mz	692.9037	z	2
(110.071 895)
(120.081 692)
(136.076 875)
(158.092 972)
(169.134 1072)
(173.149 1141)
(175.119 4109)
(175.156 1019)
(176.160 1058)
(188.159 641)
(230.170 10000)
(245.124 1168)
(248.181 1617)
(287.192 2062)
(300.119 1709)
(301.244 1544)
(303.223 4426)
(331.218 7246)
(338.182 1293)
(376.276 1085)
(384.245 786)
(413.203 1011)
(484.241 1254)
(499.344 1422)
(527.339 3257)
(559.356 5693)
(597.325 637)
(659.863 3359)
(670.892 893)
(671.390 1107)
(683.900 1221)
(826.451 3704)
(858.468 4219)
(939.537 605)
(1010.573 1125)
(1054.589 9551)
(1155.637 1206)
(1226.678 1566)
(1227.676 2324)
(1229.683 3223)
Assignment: [TMT6plex]-TPVPSDIAISR, probability 99%
Modifications: a TMT 6/10/11-plex tag on the N-terminus
Monoisotopic mass: 1383.7925 Da
Error: +0.3 ppm
Explained intensity: 68%
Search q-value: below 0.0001
Observed mass: 1383.793 Da
Residues whose order the peaks leave open: P2-V3, P4-D6, I9-S10
Assigned peaks:
y1 +R 175.119
y5 559.356
y8 +PSD 858.468
y10 +PV 1054.589
b1 +[TMT6plex]-T 331.218
b3 +PV 527.339
b6 +PSD 826.451
b7 +I 939.537
b8 +A 1010.573
y1-NH3 158.092
y2-NH3 245.124
a1 303.223
a3 499.344
precursor-H2O 2+ 683.900
int PSD 300.119
int PSDI 413.203
int PSDIA 484.241
int PSDIAI 597.325
intact tag 230.170

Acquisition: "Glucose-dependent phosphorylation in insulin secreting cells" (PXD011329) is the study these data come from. Sample origin: Rattus norvegicus. Conditions of this sample: strain: INS-1E; material: cell lysate; medium: Krebs-Ringer bicarbonate HEPES buffer; multiplexed conditions: high glucose 16.7 mM and low glucose 2.5 mM at 5, 30 and 60 min. Digestion of the proteins employed trypsin. The spectra were recorded on LTQ Orbitrap Elite.